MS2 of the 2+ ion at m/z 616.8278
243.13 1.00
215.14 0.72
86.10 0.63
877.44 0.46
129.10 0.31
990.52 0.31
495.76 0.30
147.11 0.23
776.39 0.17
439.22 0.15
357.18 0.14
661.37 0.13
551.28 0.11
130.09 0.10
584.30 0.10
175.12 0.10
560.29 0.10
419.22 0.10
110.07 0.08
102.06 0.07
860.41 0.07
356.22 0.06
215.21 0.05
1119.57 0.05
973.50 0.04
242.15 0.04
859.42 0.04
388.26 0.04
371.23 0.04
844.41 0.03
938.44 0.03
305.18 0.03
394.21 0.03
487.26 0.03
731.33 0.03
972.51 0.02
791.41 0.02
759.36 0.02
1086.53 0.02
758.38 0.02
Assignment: LEITDNKNSAK (0.99)
Mods: none | Chemical formula: C51H89N15O20 | Calculated monoisotopic mass: 1231.6408 Da | Matched intensity: 87% | Measured neutral mass: 1231.641 Da | Order not fixed by the main ion series: N6-K7, S9-A10
Peak annotations: 86.10 (imm. L/I) | 102.06 (imm. E) | 129.10 (y1-18) | 130.09 (y1-17) | 147.11 (y1) | 215.14 (a2) | 243.13 (b2) | 305.18 (y3) | 356.22 (b3) | 419.22 (y4) | 439.22 (y8^2+) | 495.76 (y9^2+) | 551.28 (y10-18^2+) | 560.29 (y10^2+) | 661.37 (y6) | 758.38 (y7-18) | 759.36 (y7-17) | 776.39 (y7) | 859.42 (y8-18) | 860.41 (y8-17) | 877.44 (y8) | 972.51 (y9-18) | 973.50 (y9-17) | 990.52 (y9) | 1119.57 (y10)

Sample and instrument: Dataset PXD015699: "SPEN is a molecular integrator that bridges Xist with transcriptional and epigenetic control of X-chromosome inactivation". Organism(s): Mus musculus. Conditions of this sample: material: nuclear extract; extract: GFP-trap immunoprecipitate. The enzyme used for digestion was trypsin. MS/MS on Q Exactive HF-X, fragmentation by HCD.